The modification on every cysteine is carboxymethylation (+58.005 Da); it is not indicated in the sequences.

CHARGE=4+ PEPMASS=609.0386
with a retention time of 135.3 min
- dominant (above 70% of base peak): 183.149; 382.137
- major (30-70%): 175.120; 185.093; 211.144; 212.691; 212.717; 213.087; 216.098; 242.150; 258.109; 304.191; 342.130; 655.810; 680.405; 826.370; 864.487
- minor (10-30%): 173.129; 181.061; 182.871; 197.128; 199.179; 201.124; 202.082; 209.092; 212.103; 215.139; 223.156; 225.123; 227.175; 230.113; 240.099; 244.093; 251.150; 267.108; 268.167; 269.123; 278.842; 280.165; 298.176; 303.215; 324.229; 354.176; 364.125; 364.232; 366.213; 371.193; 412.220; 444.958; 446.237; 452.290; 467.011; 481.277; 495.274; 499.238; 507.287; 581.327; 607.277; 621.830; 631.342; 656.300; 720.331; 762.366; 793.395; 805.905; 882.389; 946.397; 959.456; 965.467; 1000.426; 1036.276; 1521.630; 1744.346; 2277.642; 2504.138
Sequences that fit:
  GGSPIIQEPDEPSEHREESSPR (prob. 90%)
Calculated mass: 2432.1204 Da; Mass error: +2.0 ppm; Intensity explained: 16%; Backbone bonds with an ion: 9 of 21; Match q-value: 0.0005; Source protein: Ankyrin-2 isoform 1 (ANK2, U3FYB0); Position in protein: 3834-3855
Peaks accounted for: y(1) (175.12), y(4) (446.24), y(8) 2+ (499.24), y(10) 2+ (607.28), y(11) 2+ (655.81), y(12) 2+ (720.33), y(14) 2+ (826.37), b(3) (202.08), b(5) (412.22), y(15)-NH3 2+ (882.39), y(16)-NH3 2+ (946.40), b(6)-H2O (507.29)

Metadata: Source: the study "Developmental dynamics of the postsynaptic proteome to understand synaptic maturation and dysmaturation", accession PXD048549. Species listed for the study: Callithrix jacchus and Mus musculus. Recorded for this sample: health: normal; time: adult; extract: postsynaptic density fraction. The protease here was trypsin. Spectra were acquired by HCD fragmentation; the instrument was Q Exactive HF-X.